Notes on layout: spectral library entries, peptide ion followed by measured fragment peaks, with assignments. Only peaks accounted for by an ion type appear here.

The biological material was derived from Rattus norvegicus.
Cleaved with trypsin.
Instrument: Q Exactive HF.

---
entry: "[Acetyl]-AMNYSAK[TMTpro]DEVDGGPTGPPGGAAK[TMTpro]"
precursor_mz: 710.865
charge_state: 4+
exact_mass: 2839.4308
peaks:
  136.076: 5  # imm Y
  155.081: 7  # int. GP
  212.103: 4  # int. GGP
  238.118: 5  # int. GPT-H2O
  245.078: 3  # int. DE
  245.095: 12  # b_2
  246.090: 27  # int. MN
  250.119: 7  # int. NY-CO
  256.129: 3  # int. GPT
  278.113: 3  # int. NY
  305.214: 9  # tag ion
  359.138: 24  # b_3
  380.193: 3  # int. PPGGA
  451.318: 29  # y_1
  504.346: 5  # y_2-H2O
  522.201: 13  # b_4
  522.357: 27  # y_2
  548.336: 6  # int. K[TMTpro]D
  591.223: 3  # b_5-H2O
  591.378: 13  # int. SAK[TMTpro]
  593.394: 10  # y_3
  619.373: 8  # int. AK[TMTpro]D
  650.416: 13  # y_4
  677.379: 7  # int. K[TMTpro]DE
  706.404: 9  # int. SAK[TMTpro]D
  707.438: 22  # y_5
  748.414: 6  # int. AK[TMTpro]DE
  754.441: 4  # int. YSAK[TMTpro]
  804.489: 83  # y_6
  901.542: 100  # y_7
  958.563: 19  # y_8
  1112.570: 6  # b_7
  1156.663: 11  # y_10
  1210.571: 3  # b_8-NH3
  1213.687: 3  # y_11
  1227.598: 3  # b_8
  1356.643: 4  # b_9
Probability correct: 0.99

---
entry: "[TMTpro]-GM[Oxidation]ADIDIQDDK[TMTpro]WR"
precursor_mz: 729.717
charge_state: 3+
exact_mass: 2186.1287
peaks:
  175.119: 32  # y_1
  305.214: 58  # tag ion
  631.337: 36  # b_4-CH4SO
  695.335: 18  # b_4
  793.500: 47  # y_3
  859.447: 52  # b_6-CH4SO
  908.526: 48  # y_4
  923.445: 20  # b_6
  1023.557: 22  # y_5
  1151.614: 22  # y_6
  1264.697: 100  # y_7
  1330.645: 12  # b_10-CH4SO
  1379.726: 26  # y_8
  1492.807: 57  # y_9
  1607.833: 16  # y_10
  1808.884: 18  # y_12-NH3
  2187.134: 53  # precursor
Probability correct: 0.99

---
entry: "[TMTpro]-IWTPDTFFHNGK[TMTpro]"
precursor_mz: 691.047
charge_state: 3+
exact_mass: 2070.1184
peaks:
  110.071: 100  # imm H
  120.081: 80  # imm F
  159.092: 7  # imm W
  213.087: 11  # int. PD
  252.109: 10  # int. HN
  257.140: 6  # int. FH-CO
  285.135: 14  # int. FH
  296.124: 15  # int. TPD-H2O
  305.214: 19  # tag ion
  314.134: 13  # int. TPD
  390.303: 14  # a_1
  418.298: 47  # b_1
  451.320: 23  # y_1
  508.341: 48  # y_2
  577.817: 5  # y_7++
  604.378: 30  # b_2
  605.353: 8  # y_3-NH3
  622.384: 81  # y_3
  677.431: 6  # a_3
  687.416: 7  # b_3-H2O
  705.425: 96  # b_3
  742.417: 11  # y_4-NH3
  759.443: 66  # y_4
  906.511: 22  # y_5
  917.505: 31  # b_5
  1000.542: 19  # b_6-H2O
  1018.553: 34  # b_6
  1053.582: 7  # y_6
  1137.629: 9  # a_7
  1147.612: 10  # b_7-H2O
  1165.621: 21  # b_7
  1284.696: 5  # a_8
  1312.691: 18  # b_8
  1349.682: 5  # y_9-NH3
  1366.708: 31  # y_9
  1449.745: 9  # b_9
  1467.755: 7  # y_10
  1563.791: 6  # b_10
  1653.835: 8  # y_11
Probability correct: 0.99